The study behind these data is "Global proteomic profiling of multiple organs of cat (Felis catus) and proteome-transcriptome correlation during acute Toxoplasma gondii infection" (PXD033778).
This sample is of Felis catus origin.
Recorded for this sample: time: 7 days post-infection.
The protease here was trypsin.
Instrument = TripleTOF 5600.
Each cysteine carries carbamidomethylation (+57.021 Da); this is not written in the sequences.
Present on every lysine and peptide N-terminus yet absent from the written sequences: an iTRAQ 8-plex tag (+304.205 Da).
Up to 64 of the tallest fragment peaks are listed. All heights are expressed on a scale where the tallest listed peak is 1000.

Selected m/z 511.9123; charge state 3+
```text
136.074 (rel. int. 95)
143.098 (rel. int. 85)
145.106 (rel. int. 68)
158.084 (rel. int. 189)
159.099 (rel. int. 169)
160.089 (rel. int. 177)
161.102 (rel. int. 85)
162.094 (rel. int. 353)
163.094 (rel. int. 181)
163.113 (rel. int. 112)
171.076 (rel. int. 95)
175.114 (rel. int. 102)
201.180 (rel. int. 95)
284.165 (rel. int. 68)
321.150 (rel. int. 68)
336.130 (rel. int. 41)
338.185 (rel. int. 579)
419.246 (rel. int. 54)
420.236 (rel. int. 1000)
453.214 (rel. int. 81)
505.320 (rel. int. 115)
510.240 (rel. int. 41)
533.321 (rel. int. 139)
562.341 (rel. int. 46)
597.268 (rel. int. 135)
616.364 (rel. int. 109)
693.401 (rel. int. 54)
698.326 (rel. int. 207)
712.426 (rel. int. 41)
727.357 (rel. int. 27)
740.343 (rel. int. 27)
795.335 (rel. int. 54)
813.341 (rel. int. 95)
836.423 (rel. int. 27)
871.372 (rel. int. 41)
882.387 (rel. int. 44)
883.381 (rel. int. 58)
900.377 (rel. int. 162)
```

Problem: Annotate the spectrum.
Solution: 136.074 is imm Y, 321.150 is y2-NH3, 338.185 is y2, 420.236 is b1, 453.214 is y3, 505.320 is a2, 510.240 is y4, 533.321 is b2, 597.268 is y5, 616.364 is b3-H2O, 698.326 is y6, 795.335 is y7-H2O, 813.341 is y7, 836.423 is b5, 900.377 is y8

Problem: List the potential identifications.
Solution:
- DITSDTSGDYR, probability 99%

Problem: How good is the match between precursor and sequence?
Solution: Referenced to the computed m/z of 511.9160, the error is -7.2 ppm.